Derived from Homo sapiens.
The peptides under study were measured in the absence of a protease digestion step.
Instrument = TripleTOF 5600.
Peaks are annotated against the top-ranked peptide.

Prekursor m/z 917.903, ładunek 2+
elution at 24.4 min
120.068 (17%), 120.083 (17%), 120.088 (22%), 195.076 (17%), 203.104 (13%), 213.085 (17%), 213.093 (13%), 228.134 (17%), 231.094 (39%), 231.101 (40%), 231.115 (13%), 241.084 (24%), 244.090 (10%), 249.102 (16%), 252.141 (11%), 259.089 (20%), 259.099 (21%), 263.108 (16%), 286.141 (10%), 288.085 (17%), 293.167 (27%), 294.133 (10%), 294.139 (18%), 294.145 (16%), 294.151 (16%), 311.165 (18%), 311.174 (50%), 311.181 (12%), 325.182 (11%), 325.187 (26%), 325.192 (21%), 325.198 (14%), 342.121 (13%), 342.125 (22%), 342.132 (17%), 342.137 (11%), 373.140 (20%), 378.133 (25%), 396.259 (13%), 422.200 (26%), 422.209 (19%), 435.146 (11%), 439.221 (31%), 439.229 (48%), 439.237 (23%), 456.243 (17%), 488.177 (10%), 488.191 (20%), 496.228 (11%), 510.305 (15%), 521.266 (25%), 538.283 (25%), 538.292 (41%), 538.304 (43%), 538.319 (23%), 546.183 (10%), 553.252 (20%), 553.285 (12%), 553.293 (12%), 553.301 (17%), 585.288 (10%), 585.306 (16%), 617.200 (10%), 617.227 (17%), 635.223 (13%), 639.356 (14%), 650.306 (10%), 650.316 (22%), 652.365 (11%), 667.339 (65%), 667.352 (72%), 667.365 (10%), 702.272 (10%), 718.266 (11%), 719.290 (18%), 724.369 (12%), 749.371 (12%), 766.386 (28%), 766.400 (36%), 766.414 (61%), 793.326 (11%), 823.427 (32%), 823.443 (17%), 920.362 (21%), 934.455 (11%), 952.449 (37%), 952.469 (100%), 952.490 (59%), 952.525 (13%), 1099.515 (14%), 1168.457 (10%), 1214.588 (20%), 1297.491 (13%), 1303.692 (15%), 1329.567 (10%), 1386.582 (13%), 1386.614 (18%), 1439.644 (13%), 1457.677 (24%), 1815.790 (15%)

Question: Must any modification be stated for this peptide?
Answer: Nope.

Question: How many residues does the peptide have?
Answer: Number of residues: 17.

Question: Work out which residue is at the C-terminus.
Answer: Threonine (T)

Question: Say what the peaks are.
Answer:
  120.083 imm F
  195.076 b2-NH3
  231.101 y2-H2O
  244.090 int DGA
  286.141 int EVG
  294.145 b3-NH3
  311.174 b3
  325.187 int PVQ
  422.200 b4-NH3
  439.229 b4
  456.243 int VQVE
  488.191 y5-H2O
  510.305 a5
  521.266 b5-NH3
  538.304 b5
  553.293 int PVQVE
  650.316 b6-NH3
  652.365 int PVQVEV
  667.339 b6
  718.266 y7-H2O
  749.371 b7-NH3
  766.414 b7
  823.427 b8
  934.455 b9-H2O
  952.469 b9
  1168.457 y11
  1214.588 b11
  1297.491 y12
  1386.614 b13
  1439.644 b14-H2O
  1457.677 b14

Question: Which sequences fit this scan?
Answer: NPVQVEVGEFDDGAEET - 99%

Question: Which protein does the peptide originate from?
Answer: SPARC (SPARC, P09486), residues 46 to 62.

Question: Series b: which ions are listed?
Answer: b3, b4, b5, b6, b7, b8, b9, b11, b13 and b14.